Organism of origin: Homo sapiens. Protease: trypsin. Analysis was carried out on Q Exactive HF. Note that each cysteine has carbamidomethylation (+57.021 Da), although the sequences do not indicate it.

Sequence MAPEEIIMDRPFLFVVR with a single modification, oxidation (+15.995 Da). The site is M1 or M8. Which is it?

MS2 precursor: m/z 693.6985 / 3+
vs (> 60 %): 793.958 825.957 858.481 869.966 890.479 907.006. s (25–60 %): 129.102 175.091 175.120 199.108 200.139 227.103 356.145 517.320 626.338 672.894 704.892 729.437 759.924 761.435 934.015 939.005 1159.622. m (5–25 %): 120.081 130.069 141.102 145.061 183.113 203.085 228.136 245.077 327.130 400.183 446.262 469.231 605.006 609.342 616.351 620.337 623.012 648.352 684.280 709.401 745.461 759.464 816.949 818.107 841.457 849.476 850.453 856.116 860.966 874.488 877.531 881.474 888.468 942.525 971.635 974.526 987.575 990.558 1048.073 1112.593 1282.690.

The answer is M8, corresponding to MAPEEIIM(+15.99)DRPFLFVVR. The signal assigned to y13++ at 825.957, y14++ at 890.479 and y15++ at 939.005 is compatible with M8 and not with M1.

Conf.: high, 99%
What each peak is: 907.006 [y15-CH4SO++], 858.481 [y14-CH4SO++], 890.479 [y14++], 825.957 [y13++], 793.958 [y13-CH4SO++], 175.091 [a2], 626.338 [y15+++], 939.005 [y15++], 356.145 [internal PEE], 175.120 [y1], 704.892 [y11++], 761.435 [y12++], 517.320 [y8++], 729.437 [y12-CH4SO++], 672.894 [y11-CH4SO++], 203.085 [b2], 877.531 [y7], 120.081 [immonium F], 648.352 [y10++], 469.231 [internal PEEI], 942.525 [y16-CH4SO++], 616.351 [y10-CH4SO++], 881.474 [y14-H2O++], 816.949 [y13-H2O++], 974.526 [y16++]